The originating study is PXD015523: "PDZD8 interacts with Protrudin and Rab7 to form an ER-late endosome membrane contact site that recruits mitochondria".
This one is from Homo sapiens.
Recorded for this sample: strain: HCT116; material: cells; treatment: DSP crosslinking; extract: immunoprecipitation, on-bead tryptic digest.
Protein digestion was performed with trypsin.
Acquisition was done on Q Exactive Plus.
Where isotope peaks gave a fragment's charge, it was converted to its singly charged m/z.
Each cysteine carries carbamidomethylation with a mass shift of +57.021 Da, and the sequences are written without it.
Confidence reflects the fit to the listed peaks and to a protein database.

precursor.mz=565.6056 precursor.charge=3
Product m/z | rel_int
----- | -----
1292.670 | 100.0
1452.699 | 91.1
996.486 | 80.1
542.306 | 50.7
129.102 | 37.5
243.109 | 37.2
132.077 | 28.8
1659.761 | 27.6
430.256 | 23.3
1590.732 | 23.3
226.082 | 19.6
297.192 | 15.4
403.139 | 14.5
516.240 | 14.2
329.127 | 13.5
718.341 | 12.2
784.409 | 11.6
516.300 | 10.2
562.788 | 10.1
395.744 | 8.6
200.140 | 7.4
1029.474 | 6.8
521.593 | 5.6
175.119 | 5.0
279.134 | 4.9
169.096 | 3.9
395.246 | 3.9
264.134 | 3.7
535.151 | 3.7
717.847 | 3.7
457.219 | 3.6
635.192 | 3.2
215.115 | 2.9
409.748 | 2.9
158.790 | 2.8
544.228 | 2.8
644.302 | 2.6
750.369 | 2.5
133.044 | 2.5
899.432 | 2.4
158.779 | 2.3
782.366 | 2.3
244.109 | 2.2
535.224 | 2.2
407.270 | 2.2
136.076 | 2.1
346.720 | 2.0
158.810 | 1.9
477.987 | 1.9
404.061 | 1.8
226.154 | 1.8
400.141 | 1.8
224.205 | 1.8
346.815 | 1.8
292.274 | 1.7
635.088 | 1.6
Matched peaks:
175.119  y1 +R
542.306  y5
784.409  y9
899.432  y10 +D
996.486  y11 +P
562.788  y12^2 +K
1292.670  y14 +PA
1452.699  y15 +C
243.109  b2 +NQ
403.139  b3 +C
717.847  y15-H2O^2
718.341  y15-NH3^2
782.366  y16-NH3^2
226.082  b2-NH3
215.115  a2
169.096  int(PA)
200.140  int(AK)
226.154  int(KP)
297.192  int(PAK)
329.127  int(CPA)
457.219  int(CPAK)
133.044  immonium C(cam)
Possible sequences:
- NQCPAKPDGGGAPNGVR [99%]
Modifications: only the fixed ones; Molecular formula: C68H111N25O24S; Monoisotopic mass: 1693.7955 Da; Error: -0.3 ppm; Bonds covered: 8 of 16; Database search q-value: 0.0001; From protein: Sphingosine-1-phosphate phosphatase 1 (SGPP1, Q9BX95); Taxon: Homo sapiens; Neutral mass: 1693.795 Da